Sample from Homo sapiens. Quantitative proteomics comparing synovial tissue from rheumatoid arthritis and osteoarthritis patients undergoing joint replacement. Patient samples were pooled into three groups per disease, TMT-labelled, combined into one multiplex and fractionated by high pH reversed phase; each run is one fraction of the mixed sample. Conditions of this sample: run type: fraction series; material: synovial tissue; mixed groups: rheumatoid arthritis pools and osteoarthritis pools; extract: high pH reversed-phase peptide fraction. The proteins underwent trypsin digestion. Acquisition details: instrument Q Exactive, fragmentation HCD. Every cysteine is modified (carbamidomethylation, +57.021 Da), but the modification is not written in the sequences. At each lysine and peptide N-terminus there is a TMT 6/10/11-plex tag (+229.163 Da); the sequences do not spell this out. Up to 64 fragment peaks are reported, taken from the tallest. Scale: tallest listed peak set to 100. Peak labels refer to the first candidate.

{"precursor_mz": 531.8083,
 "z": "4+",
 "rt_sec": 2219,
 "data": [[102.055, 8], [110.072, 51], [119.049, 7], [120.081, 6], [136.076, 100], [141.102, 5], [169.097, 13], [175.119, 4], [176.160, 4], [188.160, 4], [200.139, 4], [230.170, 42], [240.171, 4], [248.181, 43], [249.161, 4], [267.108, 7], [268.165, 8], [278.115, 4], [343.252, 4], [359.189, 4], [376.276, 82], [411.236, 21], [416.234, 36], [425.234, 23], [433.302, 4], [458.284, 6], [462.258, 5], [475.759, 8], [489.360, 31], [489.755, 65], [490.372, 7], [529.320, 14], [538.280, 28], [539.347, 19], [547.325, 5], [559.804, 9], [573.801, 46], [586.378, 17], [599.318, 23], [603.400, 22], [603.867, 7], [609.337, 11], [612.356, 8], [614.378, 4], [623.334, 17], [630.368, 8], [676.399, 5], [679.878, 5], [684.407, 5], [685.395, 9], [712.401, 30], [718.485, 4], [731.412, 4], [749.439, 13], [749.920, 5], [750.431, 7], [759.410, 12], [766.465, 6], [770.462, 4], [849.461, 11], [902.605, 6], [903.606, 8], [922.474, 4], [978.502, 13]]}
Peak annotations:
  376.276 y1
  489.360 y2
  603.400 y3
  766.465 y4
  462.258 b2
  599.318 b3
  712.401 b4
  849.461 b5
  425.234 b5^2
  978.502 b6
  489.755 b6^2
  538.280 b7^2
  359.189 b7^3
  573.801 b8^2
  623.334 b9^2
  679.878 b10^2
  586.378 y3-NH3
  749.439 y4-NH3
  684.407 a4
  141.102 internal PA-CO
  169.097 internal PA
  267.108 internal HE
  268.165 internal PAV
  278.115 internal YN
  102.055 imm. E
  110.072 imm. H
  136.076 imm. Y
  230.170 whole tag
Hits: {"MTHLHEPAVLYNLK": "very strong"}
Error: +3.5 ppm
Intensity explained: 68%
Bond coverage: 12 of 13
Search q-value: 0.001
Precursor neutral mass: 2123.204 Da
Cleavage: one end was not made by the enzyme
Stretches of unproven order: M1-T2